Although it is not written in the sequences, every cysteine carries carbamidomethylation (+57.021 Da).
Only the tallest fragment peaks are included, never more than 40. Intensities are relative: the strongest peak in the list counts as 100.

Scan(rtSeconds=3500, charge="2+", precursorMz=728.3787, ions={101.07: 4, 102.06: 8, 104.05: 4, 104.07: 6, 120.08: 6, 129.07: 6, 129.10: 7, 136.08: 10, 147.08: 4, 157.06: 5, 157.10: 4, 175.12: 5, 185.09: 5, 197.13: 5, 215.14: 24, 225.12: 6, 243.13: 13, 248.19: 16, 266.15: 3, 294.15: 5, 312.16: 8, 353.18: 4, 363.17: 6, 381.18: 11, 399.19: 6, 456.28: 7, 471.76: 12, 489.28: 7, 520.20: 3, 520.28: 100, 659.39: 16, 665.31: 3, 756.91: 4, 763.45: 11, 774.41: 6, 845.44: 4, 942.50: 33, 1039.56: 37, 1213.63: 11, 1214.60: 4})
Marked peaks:
102.06 a1
157.10 int SP-CO
175.12 y1
185.09 int SP
215.14 a2
225.12 b2-H2O
243.13 b2
266.15 int PPA
312.16 b3-H2O
353.18 int SPPA
381.18 int PPAD
399.19 b4-H2O
471.76 y9++
489.28 y4
520.28 y10++
659.39 y6
774.41 y7
845.44 y8
942.50 y9
1039.56 y10
1213.63 y12
Putative peptide: ELSSPPADGISNLR (99%)
Mass error: +4.3 ppm | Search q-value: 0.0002 | From protein: Uncharacterized protein (AXG93_2318s1240, A0A176VNZ6) | Position in protein: 11-24 | Protein's organism: Marchantia polymorpha | Neutral mass: 1454.743 Da

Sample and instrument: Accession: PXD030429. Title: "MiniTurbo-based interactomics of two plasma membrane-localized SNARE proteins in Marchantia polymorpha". This sample is of Marchantia polymorpha origin. The study sets up miniTurbo-based proximity biotin labelling in the liverwort Marchantia polymorpha, using the plasma membrane SNARE proteins MpSYP12A and MpSYP13B as baits. Streptavidin pulldowns are compared with a Myc co-immunoprecipitation approach to identify candidate interactors of each SNARE. Protease for the digest: trypsin. Acquisition details: instrument Q Exactive, fragmentation HCD.